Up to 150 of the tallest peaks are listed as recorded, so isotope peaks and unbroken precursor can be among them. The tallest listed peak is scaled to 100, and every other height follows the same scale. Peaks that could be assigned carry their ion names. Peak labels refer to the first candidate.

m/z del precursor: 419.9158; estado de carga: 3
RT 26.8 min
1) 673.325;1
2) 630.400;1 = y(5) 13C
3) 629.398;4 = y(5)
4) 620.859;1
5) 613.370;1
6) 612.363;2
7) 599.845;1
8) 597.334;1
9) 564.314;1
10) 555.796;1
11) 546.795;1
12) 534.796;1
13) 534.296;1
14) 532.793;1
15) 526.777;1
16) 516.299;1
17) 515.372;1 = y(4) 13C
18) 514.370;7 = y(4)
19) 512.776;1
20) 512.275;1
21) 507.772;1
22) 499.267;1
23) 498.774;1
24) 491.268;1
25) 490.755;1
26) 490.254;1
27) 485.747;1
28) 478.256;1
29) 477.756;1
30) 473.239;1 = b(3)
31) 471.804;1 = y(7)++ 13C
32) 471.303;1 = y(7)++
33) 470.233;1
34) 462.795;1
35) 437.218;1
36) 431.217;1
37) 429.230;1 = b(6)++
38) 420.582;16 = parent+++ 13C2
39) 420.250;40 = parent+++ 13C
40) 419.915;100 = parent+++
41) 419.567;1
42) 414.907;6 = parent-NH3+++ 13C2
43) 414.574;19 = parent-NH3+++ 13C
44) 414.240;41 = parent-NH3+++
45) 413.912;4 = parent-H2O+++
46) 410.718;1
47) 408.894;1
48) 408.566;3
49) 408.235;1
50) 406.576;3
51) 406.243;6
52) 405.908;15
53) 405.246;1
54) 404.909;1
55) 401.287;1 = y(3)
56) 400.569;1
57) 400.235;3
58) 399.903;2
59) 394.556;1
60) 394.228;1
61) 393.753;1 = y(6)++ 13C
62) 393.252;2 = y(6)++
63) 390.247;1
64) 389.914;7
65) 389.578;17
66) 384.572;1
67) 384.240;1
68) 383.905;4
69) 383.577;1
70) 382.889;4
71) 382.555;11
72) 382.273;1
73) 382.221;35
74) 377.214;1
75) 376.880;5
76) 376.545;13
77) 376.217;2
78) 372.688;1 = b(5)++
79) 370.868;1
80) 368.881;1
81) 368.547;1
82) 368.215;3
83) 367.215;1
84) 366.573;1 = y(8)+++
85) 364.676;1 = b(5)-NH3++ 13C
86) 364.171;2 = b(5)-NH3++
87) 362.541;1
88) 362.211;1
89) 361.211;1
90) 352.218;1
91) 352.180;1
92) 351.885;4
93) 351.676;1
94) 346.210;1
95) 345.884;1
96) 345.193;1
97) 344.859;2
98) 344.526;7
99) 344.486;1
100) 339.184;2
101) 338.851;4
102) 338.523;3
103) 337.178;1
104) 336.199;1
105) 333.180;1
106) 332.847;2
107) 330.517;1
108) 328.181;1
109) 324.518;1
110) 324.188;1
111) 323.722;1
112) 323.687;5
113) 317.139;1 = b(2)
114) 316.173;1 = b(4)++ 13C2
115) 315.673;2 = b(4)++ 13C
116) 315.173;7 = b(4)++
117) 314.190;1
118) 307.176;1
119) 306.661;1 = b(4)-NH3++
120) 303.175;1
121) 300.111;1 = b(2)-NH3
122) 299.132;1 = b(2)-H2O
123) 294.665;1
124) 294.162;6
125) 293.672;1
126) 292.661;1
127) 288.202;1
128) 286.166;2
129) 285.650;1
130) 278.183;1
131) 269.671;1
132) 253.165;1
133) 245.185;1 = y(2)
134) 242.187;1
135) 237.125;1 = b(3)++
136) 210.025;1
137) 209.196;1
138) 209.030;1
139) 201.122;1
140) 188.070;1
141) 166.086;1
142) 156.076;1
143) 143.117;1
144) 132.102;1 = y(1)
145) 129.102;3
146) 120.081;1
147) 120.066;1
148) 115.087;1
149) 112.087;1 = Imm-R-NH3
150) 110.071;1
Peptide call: C(cam)RRRDIRIL
Est. probability: 99%
PTMs: carbamidomethylation on C1 | Mass error: +0.6 ppm | Matched intensity: 53% | Bond coverage: 8 of 8 | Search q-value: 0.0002 | Protein match: 2',3'-cyclic-nucleotide 3'-phosphodiesterase (CNP, P09543) | Position in protein: 111-119 | Organism: Homo sapiens | Stretches of unproven order: none

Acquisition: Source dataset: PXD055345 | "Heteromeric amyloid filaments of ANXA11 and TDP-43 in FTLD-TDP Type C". The sample was prepared from Homo sapiens. The sample: material: prefrontal cortex, sarkosyl-insoluble filament extract; clinical group: FTLD-TDP type C; extract: sarkosyl-insoluble, chymotrypsin digest; fraction: 3. Digestion of the proteins employed chymotrypsin. Instrument: Q Exactive Plus (fragmentation by HCD).